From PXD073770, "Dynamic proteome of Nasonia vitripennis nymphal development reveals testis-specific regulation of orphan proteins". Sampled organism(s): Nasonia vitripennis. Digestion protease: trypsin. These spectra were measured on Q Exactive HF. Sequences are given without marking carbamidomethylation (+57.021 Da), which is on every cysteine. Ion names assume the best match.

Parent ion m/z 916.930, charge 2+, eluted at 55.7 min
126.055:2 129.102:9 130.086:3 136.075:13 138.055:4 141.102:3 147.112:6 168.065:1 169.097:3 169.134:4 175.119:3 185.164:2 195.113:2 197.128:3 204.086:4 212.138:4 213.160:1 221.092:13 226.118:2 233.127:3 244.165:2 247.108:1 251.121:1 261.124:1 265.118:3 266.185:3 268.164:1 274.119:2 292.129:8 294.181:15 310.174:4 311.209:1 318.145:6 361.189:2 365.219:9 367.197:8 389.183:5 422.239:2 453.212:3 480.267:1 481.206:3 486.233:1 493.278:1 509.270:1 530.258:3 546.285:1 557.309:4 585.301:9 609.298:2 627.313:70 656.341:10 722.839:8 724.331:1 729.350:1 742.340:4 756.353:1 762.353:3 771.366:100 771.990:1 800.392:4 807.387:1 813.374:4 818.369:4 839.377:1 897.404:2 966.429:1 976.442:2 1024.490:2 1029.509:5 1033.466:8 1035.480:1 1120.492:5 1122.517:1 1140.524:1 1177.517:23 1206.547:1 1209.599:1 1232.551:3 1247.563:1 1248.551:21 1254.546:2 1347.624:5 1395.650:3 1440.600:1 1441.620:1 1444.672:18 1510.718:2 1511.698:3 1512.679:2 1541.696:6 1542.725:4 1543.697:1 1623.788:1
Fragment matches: 147.112 y_1 +K, 310.174 y_2 +Y, 367.197 y_3 +G, 530.258 y_4 +Y, 627.313 y_5 +P, 742.340 y_6 +D, 813.374 y_7 +A, 976.442 y_8 +Y, 1033.466 y_9 +G, 1120.492 y_10 +S, 1177.517 y_11 +G, 1248.551 y_12 +A, 1347.624 y_13 +V, 1444.672 y_14 +P, 722.839 y_14 2+, 771.366 y_15 2+ +P, 221.092 b_2 +YG, 292.129 b_3 +A, 389.183 b_4 +P, 486.233 b_5 +P, 585.301 b_6 +V, 656.341 b_7 +A, 800.392 b_9 +GS, 1206.547 b_13, 129.102 y_1-H2O, 130.086 y_1-NH3, 724.331 y_6-H2O, 762.353 y_15-H2O 2+, 274.119 b_3-H2O, 361.189 a_4, 557.309 a_6, 141.102 internal AP-CO, 169.097 internal AP, 169.134 internal PV-CO, 195.113 internal PP, 197.128 internal PV, 226.118 internal GAP, 233.127 internal PY-CO, 261.124 internal PY, 268.164 internal PVA, 294.181 internal PPV, 318.145 internal PYG, 365.219 internal APPV, 422.239 internal PPVAG, 481.206 internal PYGY, 509.270 internal PPVAGS, 136.075 imm(Y)
Proposed peptides:
* YGAPPVAGSGYADPYGYK: 99%
Molecular formula: C86H117N19O26
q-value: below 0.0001
From protein: Uncharacterized protein (100680477, A0A7M7H9N9)
Residues: 260-277
Species: Nasonia vitripennis